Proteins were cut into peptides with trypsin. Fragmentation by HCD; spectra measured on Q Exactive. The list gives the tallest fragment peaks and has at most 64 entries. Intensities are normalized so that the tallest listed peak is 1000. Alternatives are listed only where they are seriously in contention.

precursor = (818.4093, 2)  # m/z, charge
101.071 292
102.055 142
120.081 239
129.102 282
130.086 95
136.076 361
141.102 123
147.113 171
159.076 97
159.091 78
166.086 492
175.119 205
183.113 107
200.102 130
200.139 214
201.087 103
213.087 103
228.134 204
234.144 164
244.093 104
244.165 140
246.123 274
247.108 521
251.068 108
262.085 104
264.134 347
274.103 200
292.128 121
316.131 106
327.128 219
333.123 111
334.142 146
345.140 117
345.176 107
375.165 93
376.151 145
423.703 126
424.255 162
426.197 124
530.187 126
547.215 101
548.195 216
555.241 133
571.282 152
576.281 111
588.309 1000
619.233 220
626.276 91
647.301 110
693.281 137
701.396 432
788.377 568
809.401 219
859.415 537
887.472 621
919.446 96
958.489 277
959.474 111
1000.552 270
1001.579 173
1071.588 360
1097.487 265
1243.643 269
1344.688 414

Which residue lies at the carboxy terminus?
Arginine, R.

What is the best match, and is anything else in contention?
{"QYTGDALWLPNTTR": 0.99}

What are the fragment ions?
a(1)+ 101.07; immonium Y 136.08; internal-TG 159.08; immonium W 159.09; y(1)+ 175.12; internal-GDA 244.09; a(2)+ 264.13; internal-TGD 274.10; b(2)+ 292.13; internal-TGDA 345.14; b(3)-H2O+ 375.17; b(3)-NH3+ 376.15; b(5)-H2O+ 547.22; b(5)-NH3+ 548.20; y(5)-NH3+ 571.28; y(5)+ 588.31; b(6)-NH3+ 619.23; y(6)+ 701.40; p-H2O++ 809.40; y(7)+ 887.47; y(8)+ 1000.55; y(9)+ 1071.59; y(11)+ 1243.64; y(12)+ 1344.69

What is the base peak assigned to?
Ion: y(5)+. m/z: 588.309. Corresponds to the last 5 residues (PNTTR), charge 1+.